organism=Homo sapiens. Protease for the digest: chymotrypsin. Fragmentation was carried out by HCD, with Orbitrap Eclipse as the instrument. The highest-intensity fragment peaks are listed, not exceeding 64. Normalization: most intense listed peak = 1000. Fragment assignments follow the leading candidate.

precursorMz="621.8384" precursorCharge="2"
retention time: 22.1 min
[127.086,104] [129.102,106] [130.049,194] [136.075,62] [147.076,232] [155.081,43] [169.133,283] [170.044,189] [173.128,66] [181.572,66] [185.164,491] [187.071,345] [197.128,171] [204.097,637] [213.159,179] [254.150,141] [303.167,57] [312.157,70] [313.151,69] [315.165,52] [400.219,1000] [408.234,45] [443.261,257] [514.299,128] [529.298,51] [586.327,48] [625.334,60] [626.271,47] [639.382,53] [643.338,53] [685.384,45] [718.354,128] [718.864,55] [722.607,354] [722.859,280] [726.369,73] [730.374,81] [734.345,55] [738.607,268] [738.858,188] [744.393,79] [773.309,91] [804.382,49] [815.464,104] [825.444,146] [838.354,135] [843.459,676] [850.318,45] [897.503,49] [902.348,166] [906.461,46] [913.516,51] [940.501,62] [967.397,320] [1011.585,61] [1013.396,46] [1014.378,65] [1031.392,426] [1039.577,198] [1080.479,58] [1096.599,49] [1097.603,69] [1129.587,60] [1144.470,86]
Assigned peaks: y1 = 147.08; y2 = 204.10; y3 = 303.17; y4 = 400.22; y10 = 913.52; y12 = 1129.59; b5 = 529.30; b6 = 586.33; b8 = 744.39; b9 = 843.46; b10 = 940.50; b11 = 1039.58; b12 = 1096.60; y1-NH3 = 130.05; y2-NH3 = 187.07; b3-H2O = 312.16; b9-H2O = 825.44; a2 = 173.13; a9 = 815.46; a11 = 1011.59; internal-VP-CO = 169.13; internal-VP = 197.13; internal-GVP = 254.15; internal-GTGV = 315.17
What it could be:
1. ISEAKGTGVPVGQ: near certain
Mods: none | Formula: C53H91N15O19 | Calculated mass: 1241.6616 Da | Error: +0.5 ppm | Bond coverage: 9 of 12 | Protein: Neurotrimin (NTM, Q9P121) | Organism: Homo sapiens | Cleavage: one end was not made by the enzyme | Order not shown by the fragments: S2-E3, A4-K5, T7-G8